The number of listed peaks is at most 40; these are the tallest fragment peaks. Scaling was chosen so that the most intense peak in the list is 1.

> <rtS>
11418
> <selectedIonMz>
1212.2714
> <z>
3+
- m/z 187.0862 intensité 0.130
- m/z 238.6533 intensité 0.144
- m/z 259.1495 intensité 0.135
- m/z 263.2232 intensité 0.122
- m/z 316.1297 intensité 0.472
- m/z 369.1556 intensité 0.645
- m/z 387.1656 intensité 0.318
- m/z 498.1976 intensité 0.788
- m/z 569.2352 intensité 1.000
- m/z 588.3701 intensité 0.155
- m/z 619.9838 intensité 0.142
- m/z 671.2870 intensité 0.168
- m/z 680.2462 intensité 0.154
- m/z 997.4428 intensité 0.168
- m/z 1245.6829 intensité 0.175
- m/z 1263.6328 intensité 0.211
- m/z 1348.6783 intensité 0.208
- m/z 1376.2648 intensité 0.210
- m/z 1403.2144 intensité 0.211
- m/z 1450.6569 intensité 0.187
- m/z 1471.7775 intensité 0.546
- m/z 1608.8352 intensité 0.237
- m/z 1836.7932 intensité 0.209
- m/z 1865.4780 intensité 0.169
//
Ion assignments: 588.3701 [y5] | 1245.6829 [y11] | 1471.7775 [y13 +PE] | 1608.8352 [y14 +H] | 1263.6328 [y22^2] | 1348.6783 [y24^2 +GI] | 369.1556 [b3 +(-17.03)-QAW] | 498.1976 [b4 +E] | 569.2352 [b5 +A] | 316.1297 [int. WE] | 387.1656 [int. AWE]
Best match: (-17.03)-QAWEAIEQGISIETWAETHPELQAMVDQSLLK
P(correct): 0.90
Mass error: +7.2 ppm
Neutral mass: 3633.792 Da
Residues the ladder does not order: Q1-W3, I6-Q8, G9-I10, S11-T18, P20-E21, L22-D27, Q28-K32

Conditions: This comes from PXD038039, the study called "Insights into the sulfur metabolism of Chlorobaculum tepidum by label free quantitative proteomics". Species: Chlorobaculum tepidum TLS. Conditions of this sample: material: whole cell lysate; time: 40 hours post incubation. Enzyme: trypsin. Precursors were fragmented using HCD.